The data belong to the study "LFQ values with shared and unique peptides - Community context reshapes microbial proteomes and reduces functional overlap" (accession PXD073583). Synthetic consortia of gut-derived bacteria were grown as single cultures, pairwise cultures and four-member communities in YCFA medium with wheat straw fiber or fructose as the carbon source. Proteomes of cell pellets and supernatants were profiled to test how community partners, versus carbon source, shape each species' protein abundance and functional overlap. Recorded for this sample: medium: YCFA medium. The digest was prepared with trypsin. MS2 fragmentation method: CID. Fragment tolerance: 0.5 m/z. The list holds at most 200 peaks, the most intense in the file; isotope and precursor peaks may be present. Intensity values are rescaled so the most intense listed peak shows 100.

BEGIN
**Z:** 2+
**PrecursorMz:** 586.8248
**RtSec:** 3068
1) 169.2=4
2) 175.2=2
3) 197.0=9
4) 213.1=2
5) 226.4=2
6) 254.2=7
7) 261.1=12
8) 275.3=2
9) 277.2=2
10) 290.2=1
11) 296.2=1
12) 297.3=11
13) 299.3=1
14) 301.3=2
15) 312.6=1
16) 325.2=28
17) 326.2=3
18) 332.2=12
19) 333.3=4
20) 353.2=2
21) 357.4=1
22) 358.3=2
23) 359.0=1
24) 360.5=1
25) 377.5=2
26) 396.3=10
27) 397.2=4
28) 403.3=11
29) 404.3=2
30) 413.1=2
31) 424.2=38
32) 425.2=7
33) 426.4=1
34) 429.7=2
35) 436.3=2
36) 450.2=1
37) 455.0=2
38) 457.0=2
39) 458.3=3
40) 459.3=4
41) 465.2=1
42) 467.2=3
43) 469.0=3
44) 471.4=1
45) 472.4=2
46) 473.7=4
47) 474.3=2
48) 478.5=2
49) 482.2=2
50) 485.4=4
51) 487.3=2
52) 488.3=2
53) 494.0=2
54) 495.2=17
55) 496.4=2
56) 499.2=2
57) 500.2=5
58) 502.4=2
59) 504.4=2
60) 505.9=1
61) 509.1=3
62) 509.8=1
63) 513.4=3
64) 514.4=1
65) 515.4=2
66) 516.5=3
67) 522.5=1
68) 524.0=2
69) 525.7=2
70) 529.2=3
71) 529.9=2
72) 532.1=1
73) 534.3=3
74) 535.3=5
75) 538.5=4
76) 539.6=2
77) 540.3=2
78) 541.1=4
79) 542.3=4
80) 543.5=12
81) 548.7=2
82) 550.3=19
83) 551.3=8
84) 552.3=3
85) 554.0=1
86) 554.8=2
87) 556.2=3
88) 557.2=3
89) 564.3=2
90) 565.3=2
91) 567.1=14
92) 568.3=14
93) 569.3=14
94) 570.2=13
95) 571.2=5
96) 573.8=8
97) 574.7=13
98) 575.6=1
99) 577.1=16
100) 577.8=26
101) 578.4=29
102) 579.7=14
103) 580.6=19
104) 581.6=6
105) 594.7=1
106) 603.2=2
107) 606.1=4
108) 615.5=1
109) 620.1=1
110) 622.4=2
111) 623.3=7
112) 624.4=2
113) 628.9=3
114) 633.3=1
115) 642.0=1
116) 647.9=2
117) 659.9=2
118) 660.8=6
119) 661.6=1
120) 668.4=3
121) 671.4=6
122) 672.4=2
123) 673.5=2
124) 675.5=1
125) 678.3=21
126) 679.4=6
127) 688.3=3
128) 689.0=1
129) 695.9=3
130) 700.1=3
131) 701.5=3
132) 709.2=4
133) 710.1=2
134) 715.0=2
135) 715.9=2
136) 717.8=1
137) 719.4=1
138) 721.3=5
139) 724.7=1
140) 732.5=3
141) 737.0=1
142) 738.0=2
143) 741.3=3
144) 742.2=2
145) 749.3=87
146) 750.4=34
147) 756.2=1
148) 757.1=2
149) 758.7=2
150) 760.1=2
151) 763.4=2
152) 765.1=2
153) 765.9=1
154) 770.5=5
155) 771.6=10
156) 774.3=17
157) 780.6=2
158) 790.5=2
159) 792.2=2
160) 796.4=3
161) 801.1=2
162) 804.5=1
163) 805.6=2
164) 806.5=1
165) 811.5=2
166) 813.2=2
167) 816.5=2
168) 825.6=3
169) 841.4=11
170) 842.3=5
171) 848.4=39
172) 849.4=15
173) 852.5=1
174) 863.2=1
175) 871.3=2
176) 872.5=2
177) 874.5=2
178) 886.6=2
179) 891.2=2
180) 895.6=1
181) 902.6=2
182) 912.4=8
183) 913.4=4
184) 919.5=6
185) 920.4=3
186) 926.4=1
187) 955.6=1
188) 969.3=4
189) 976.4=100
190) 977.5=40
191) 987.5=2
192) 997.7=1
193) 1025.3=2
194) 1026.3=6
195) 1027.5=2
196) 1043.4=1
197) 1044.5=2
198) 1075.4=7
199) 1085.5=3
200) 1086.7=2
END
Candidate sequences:
- PVGAVAQFAAGGK	secure, 99%
Modified residues: none | Elemental formula: C53H85N15O15 | Calculated monoisotopic mass: 1171.6350 Da | Error: +0.1 ppm | Intensity explained: 52% | Cleavages seen: 9 of 12 | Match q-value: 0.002 | Source protein: Pyruvate:ferredoxin oxidoreductase (SAMN02745229_01393, A0A1M5XY24) | Residues: 1009-1021 | Cleavage: one end was not made by the enzyme | Order not shown by the fragments: P1-V2, G11-K13
Fragment assignments:
m/z 169.2: a_2
m/z 197.0: b_2
m/z 254.2: b_3
m/z 261.1: y_3
m/z 325.2: b_4
m/z 332.2: y_4
m/z 396.3: a_5
m/z 403.3: y_5
m/z 404.3: y_5 isotope
m/z 424.2: b_5
m/z 425.2: b_5 isotope
m/z 495.2: b_6
m/z 496.4: b_6 isotope
m/z 550.3: y_6
m/z 551.3: y_6 isotope
m/z 577.8: precursor-H2O^2+
m/z 623.3: b_7
m/z 624.4: b_7 isotope
m/z 678.3: y_7
m/z 679.4: y_7 isotope
m/z 749.3: y_8
m/z 750.4: y_8 isotope
m/z 770.5: b_8
m/z 841.4: b_9
m/z 842.3: b_9 isotope
m/z 848.4: y_9
m/z 849.4: y_9 isotope
m/z 912.4: b_10
m/z 913.4: b_10 isotope
m/z 919.5: y_10
m/z 920.4: y_10 isotope
m/z 976.4: y_11
m/z 977.5: y_11 isotope